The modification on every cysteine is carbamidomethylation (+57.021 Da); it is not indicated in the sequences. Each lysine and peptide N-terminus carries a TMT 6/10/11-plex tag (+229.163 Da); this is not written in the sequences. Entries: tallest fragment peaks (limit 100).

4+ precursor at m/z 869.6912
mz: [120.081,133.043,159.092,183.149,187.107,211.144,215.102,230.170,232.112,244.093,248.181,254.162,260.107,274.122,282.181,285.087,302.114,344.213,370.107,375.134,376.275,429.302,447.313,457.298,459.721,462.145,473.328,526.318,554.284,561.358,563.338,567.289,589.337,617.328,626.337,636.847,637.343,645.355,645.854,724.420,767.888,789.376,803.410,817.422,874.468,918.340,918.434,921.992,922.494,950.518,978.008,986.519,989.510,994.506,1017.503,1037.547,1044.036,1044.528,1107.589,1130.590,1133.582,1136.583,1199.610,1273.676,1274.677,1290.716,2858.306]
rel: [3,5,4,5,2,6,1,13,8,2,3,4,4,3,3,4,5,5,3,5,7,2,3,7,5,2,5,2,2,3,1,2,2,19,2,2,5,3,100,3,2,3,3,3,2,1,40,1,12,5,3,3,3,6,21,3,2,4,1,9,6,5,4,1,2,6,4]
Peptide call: NLCWDVLCVDQPLVEDPRSPEYNAK (very high)
Modified residues: only the fixed ones
Matched intensity: 81%
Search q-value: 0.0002
Source protein: Lysosomal alpha-mannosidase (MAN2B1, O00754)
Residues: 266-290
Species: Homo sapiens
Residues the ladder does not order: C8-V9, P12-L13, E15-D16, P17-R18, P20-E21
Fragment ions:
133.043 imm(C(cam))
159.092 imm(W)
183.149 internal PL-CO
187.107 internal DV-CO
211.144 internal PL
215.102 internal DV
230.170 intact tag
232.112 internal CV-CO
244.093 internal DQ
254.162 internal PR
260.107 internal CV
274.122 internal LC
302.114 internal WD
344.213 b(1)
375.134 internal CVD
376.275 y(1)
429.302 a(2)
447.313 y(2)
457.298 b(2)
462.145 internal CWD
554.284 internal PLVED
561.358 y(3)
567.289 internal PRSPE
589.337 a(3)
617.328 b(3)
636.847 y(9)-H2O^2
637.343 y(9)-NH3^2
645.854 y(9)^2
724.420 y(4)
767.888 y(11)^2
803.410 b(4)
817.422 y(12)^2
918.434 b(5)
922.494 y(14)^2
950.518 y(6)
978.008 y(15)-NH3^2
986.519 y(15)^2
989.510 a(6)
1017.503 b(6)
1037.547 y(7)
1044.036 y(16)^2
1130.590 b(7)
1273.676 y(9)-NH3

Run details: Organism: Homo sapiens. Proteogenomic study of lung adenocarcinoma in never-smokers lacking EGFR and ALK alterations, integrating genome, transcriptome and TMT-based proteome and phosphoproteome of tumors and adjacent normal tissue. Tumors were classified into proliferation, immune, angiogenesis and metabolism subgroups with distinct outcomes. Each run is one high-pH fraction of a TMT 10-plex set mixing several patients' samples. The enzyme used for digestion was trypsin. Peptides were fragmented with HCD and the spectra were recorded on Q Exactive.